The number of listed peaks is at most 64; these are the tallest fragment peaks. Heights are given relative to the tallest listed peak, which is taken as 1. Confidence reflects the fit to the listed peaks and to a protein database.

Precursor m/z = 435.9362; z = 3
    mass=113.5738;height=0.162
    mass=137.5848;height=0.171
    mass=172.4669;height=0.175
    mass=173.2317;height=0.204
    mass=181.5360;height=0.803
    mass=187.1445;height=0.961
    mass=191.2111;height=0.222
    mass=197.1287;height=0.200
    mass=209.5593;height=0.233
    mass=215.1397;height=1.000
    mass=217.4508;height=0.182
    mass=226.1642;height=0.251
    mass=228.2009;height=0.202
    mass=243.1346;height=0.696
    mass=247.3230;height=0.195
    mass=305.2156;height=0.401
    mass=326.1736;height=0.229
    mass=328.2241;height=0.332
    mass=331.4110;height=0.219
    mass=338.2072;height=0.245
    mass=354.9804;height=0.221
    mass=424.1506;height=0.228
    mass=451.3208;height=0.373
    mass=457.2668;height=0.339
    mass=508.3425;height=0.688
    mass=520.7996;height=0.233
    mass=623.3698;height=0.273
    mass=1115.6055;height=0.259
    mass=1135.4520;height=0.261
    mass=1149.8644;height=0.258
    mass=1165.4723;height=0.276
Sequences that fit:
#1 TLLEILDGK[TMTpro] (0.99)
Elemental formula: C53[13C]7H105N11[15N]2O18
Error: -0.6 ppm
Share of listed intensity explained: 53%
Bonds covered: 6 of 8
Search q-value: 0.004
Precursor neutral mass: 1304.787 Da
Order not fixed by the main ion series: T1-L2
Matched peaks:
b2: 215.1397
a2: 187.1445
int. LE: 243.1346
y2: 508.3425
cleaved tag: 305.2156
y1: 451.3208
b4: 457.2668
b3: 328.2241
y3: 623.3698
y1²⁺: 226.1642
b2-H2O: 197.1287

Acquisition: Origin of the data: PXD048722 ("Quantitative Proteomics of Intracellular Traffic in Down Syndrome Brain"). Source species: Mus musculus. The sample: strain: Ts65Dn x B6C3F1 offspring; material: cerebral cortex synaptic fraction; extract: Triton-insoluble synaptic fraction. Protease: trypsin. MS used: Orbitrap Fusion.